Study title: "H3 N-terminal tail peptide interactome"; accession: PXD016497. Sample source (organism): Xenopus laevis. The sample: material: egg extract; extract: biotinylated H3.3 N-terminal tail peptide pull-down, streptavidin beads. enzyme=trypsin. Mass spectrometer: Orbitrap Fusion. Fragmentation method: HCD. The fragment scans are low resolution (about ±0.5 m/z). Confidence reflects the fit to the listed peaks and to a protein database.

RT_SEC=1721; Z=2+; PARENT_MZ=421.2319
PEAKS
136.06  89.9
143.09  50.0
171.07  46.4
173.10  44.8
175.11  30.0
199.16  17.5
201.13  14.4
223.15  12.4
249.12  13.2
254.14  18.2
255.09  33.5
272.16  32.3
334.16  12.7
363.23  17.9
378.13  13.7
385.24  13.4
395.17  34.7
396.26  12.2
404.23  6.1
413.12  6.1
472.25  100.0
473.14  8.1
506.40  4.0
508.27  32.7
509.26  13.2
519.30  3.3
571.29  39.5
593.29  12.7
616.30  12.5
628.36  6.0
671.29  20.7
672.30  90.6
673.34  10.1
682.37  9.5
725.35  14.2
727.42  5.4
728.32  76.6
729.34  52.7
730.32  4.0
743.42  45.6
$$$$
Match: IGYLYGR
Confidence in the match: firm
Competing matches: nothing close
Mods: none; Elemental formula: C40H60N10O10; Monoisotopic mass: 840.4494 Da; Error: -0.2 ppm; Bond coverage: 5 of 6; Order taken from the database: Y5-G6
Fragment matches: y1 175.11 | y3 395.17 | y4 508.27 | y4 2+ 255.09 | y5 671.29 | y6 728.32 | b2 171.07 | b3 334.16 | y3-NH3 378.13 | a2 143.09 | Y immonium 136.06 | y3 isotope 396.26 | y4 isotope 509.26